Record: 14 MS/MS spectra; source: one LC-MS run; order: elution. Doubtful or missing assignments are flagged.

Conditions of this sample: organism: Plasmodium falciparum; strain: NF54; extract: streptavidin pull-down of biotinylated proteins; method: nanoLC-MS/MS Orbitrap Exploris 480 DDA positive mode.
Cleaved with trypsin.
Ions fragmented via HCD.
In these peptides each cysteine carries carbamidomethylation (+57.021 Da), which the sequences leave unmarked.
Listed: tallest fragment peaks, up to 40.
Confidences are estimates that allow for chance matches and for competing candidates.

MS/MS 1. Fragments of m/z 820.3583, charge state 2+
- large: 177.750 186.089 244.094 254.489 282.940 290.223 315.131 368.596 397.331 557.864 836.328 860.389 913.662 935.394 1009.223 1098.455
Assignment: ANENLYVDDEKDTN
Match confidence: 90%
Modifications: none
Formula: C67H102N18O30
Bond coverage: 5 of 13
Cleavage: one end was not made by the enzyme
Ions assigned:
- 186.089: b2
- 315.131: b3
- 836.328: y7
- 935.394: y8
- 1098.455: y9

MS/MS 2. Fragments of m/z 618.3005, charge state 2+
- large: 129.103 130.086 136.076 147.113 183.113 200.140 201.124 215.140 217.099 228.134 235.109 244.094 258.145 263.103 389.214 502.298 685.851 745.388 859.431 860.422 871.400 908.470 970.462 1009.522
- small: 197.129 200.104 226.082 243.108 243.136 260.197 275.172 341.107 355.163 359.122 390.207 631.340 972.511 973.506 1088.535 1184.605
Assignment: FDIN(deam)NEINQK
Match confidence: 90%
Modifications: deamidation on N4
Formula: C53H82N14O20
Bond coverage: 9 of 9
Ions assigned:
- 129.103: y1-H2O
- 130.086: y1-NH3
- 147.113: y1
- 235.109: a2
- 258.145: y2-NH3
- 263.103: b2
- 275.172: y2
- 341.107: internal N(deam)NE-H2O
- 359.122: internal N(deam)NE
- 389.214: y3
- 502.298: y4
- 631.340: y5
- 745.388: y6
- 860.422: y7
- 973.506: y8
- 1088.535: y9

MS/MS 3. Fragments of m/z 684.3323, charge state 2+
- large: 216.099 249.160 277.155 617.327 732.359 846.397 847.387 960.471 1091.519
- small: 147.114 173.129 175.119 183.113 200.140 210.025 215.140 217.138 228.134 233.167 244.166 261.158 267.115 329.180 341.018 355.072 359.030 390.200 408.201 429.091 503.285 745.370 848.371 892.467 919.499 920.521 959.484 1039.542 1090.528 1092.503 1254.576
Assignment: IYMIDN(deam)NLNEK
Match confidence: 90%
Other candidates: IYMIDNN(deam)LNEK (confidence 10%)
Modifications: deamidation on N6
Formula: C59H94N14O21S
Bond coverage: 10 of 10
Ions assigned under the best match:
- 147.114: y1
- 200.140: internal NL-CO
- 228.134: internal NL
- 249.160: a2
- 277.155: b2
- 390.200: y3
- 408.201: b3
- 503.285: y4
- 617.327: y5
- 732.359: y6
- 847.387: y7
- 848.371: b7-NH3
- 960.471: y8
- 1091.519: y9
- 1092.503: b9
- 1254.576: y10

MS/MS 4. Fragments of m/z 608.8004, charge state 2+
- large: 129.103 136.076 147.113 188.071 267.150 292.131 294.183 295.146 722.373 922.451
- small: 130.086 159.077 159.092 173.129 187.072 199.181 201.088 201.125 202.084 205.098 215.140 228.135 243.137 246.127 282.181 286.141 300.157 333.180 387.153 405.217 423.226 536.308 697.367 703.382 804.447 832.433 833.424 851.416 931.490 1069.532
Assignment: FFAEGEIEFK
Match confidence: 99%
Modifications: none
Formula: C59H81N11O17
Bond coverage: 9 of 9
Cleavage: one end was not made by the enzyme
Ions assigned:
- 129.103: y1-H2O
- 130.086: y1-NH3
- 147.113: y1
- 159.077: internal EG-CO
- 187.072: internal EG
- 201.088: internal AE
- 215.140: internal EI-CO
- 243.137: internal EI
- 267.150: a2
- 294.183: y2
- 295.146: b2
- 300.157: internal GEI
- 333.180: y5²⁺
- 387.153: internal AEGE
- 405.217: y3-H2O
- 423.226: y3
- 536.308: y4
- 722.373: y6
- 851.416: y7
- 922.451: y8
- 1069.532: y9

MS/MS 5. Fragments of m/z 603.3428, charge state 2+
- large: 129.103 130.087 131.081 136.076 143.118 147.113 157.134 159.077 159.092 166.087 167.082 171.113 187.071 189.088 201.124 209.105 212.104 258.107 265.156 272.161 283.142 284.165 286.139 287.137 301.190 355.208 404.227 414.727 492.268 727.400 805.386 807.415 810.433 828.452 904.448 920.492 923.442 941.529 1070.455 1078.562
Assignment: KIEEINTLVF
Match confidence: 80%
Other candidates: none of these (confidence 20%)
Ions assigned:
- 166.087: y1
- 265.156: y2
- 414.727: b7²⁺
- 727.400: b6
- 810.433: b7-H2O
- 828.452: b7
- 941.529: b8

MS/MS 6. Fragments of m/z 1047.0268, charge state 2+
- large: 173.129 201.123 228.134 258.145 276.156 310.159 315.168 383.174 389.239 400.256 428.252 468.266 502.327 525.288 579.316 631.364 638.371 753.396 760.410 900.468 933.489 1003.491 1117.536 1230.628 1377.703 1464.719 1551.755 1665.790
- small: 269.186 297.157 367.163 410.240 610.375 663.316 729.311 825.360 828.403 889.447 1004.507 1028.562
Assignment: SLGGLNSSFINNEEELIEK
Match confidence: 99%
Modifications: none
Formula: C90H145N23O34
Bond coverage: 16 of 18
Cleavage: one end was not made by the enzyme
Ions assigned:
- 173.129: a2
- 201.123: b2
- 228.134: internal LN
- 258.145: b3
- 276.156: y2
- 297.157: b4-H2O
- 315.168: b4
- 389.239: y3
- 400.256: a5
- 410.240: b5-H2O
- 428.252: b5
- 502.327: y4
- 631.364: y5
- 760.410: y6
- 889.447: y7
- 1003.491: y8
- 1117.536: y9
- 1230.628: y10
- 1377.703: y11
- 1464.719: y12
- 1551.755: y13
- 1665.790: y14

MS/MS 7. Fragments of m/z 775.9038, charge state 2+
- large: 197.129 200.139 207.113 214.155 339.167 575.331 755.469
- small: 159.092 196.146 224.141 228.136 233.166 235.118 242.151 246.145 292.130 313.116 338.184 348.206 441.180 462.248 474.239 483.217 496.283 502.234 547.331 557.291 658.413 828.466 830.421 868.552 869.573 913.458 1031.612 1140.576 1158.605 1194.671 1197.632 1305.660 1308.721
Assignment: NIPHIPGVNDTFLN
Match confidence: 90%
Modifications: none
Formula: C70H107N19O21
Bond coverage: 6 of 13
Cleavage: one end was not made by the enzyme
Ions assigned:
- 200.139: a2
- 228.136: b2
- 246.145: y2
- 348.206: internal IPH
- 462.248: b4
- 483.217: internal PGVND
- 575.331: b5
- 828.466: b8
- 1140.576: b11-H2O
- 1158.605: b11
- 1305.660: b12

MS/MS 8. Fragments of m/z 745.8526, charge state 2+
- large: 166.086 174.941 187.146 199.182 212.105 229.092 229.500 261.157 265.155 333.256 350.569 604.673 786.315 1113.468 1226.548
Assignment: NNVDEEHGFALVF
Match confidence: 90%
Modifications: none
Formula: C67H95N17O22
Bond coverage: 4 of 12
Cleavage: one end was not made by the enzyme
Ions assigned:
- 166.086: y1
- 229.092: b2
- 265.155: y2
- 1113.468: b10
- 1226.548: b11

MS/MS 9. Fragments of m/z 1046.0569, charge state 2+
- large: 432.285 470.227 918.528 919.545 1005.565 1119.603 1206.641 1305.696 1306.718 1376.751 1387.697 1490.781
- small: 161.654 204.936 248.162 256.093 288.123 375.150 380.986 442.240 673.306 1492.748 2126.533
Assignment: ITGESINAVSNSPFLEALTK
Match confidence: 90%
Modifications: none
Formula: C92H151N23O32
Bond coverage: 9 of 19
Cleavage: one end was not made by the enzyme
Ions assigned:
- 248.162: y2
- 288.123: internal TGE
- 375.150: internal TGES
- 432.285: y4
- 470.227: b5-H2O
- 918.528: y8
- 1005.565: y9
- 1119.603: y10
- 1206.641: y11
- 1305.696: y12
- 1376.751: y13
- 1490.781: y14

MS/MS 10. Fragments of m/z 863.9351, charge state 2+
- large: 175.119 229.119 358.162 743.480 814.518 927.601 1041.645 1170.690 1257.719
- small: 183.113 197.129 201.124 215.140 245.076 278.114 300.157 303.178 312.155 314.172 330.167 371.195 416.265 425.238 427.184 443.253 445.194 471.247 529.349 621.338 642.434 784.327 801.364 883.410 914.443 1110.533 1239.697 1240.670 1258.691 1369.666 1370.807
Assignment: ADLAVFNLYDDIETK
Match confidence: 55%
Other candidates: none of these (confidence 45%)
Ions assigned:
- 300.157: b3
- 371.195: b4
- 883.410: y7
- 1110.533: y9

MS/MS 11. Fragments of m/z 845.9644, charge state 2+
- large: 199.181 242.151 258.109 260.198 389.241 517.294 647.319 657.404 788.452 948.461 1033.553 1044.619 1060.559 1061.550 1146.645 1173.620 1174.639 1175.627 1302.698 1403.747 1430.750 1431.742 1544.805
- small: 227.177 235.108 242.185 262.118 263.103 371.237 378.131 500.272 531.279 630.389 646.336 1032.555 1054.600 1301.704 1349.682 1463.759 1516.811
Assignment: N(deam)FDLRPGFIIQELK
Match confidence: 99%
Modifications: deamidation on N1
Formula: C79H123N19O22
Bond coverage: 10 of 13
Ions assigned:
- 199.181: internal II-CO
- 227.177: internal II
- 235.108: a2
- 242.151: internal IQ
- 258.109: internal QE
- 260.198: y2
- 263.103: b2
- 378.131: b3
- 389.241: y3
- 500.272: y4-NH3
- 517.294: y4
- 531.279: b9²⁺
- 630.389: y5
- 647.319: b5
- 657.404: y11²⁺
- 788.452: y13²⁺
- 948.461: b8
- 1033.553: a9
- 1044.619: y9
- 1061.550: b9
- 1174.639: b10
- 1302.698: b11
- 1403.747: a12
- 1431.742: b12
- 1544.805: b13

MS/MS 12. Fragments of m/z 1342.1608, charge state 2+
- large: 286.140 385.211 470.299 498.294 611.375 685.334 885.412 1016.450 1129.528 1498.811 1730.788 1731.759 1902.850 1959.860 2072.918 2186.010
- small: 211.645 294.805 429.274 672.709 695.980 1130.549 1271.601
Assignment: LN(deam)GLVIIGGDGSNSNAALMAEYFAER
Match confidence: 85%
Other candidates: none of these (confidence 15%)
Modifications: deamidation on N2
Formula: C116H183N31O40S
Bond coverage: 11 of 25
Ions assigned:
- 286.140: b3
- 385.211: internal N(deam)GLV
- 470.299: a5
- 498.294: b5
- 611.375: b6
- 685.334: y5
- 885.412: y7
- 1016.450: y8
- 1129.528: y9
- 1271.601: y11
- 1730.788: y16
- 1902.850: y18
- 1959.860: y19
- 2072.918: y20
- 2186.010: y21

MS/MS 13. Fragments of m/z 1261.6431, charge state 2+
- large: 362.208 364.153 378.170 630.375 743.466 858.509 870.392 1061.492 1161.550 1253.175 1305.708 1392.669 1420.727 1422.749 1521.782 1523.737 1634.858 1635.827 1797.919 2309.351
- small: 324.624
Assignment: YAETFLYLTN(deam)GYNLDIEQIIK
Match confidence: 90%
Modifications: deamidation on N10
Formula: C118H176N24O37
Bond coverage: 9 of 20
Ions assigned:
- 362.208: internal TFL
- 364.153: b3
- 630.375: y5
- 743.466: y6
- 858.509: y7
- 870.392: b7-H2O
- 1305.708: y11
- 1420.727: y12
- 1521.782: y13
- 1634.858: y14
- 1797.919: y15

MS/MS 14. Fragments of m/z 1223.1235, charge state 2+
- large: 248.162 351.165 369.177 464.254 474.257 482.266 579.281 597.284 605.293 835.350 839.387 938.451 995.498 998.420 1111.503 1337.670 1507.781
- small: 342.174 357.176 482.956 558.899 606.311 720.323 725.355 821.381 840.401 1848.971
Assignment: LN(-nh3)GTLDQNVGILILYDDMPETK
Match confidence: 70%
Other candidates: none of these (confidence 30%)
Ions assigned:
- 248.162: y2
- 351.165: b4-H2O
- 357.176: internal LDQ
- 369.177: b4
- 464.254: b5-H2O
- 474.257: y4
- 482.266: b5
- 579.281: b6-H2O
- 597.284: b6
- 605.293: y5
- 720.323: y6
- 725.355: b7
- 821.381: b8-H2O
- 835.350: y7
- 839.387: b8
- 938.451: b9
- 995.498: b10
- 998.420: y8
- 1111.503: y9
- 1337.670: y11
- 1507.781: y13
- 1848.971: y16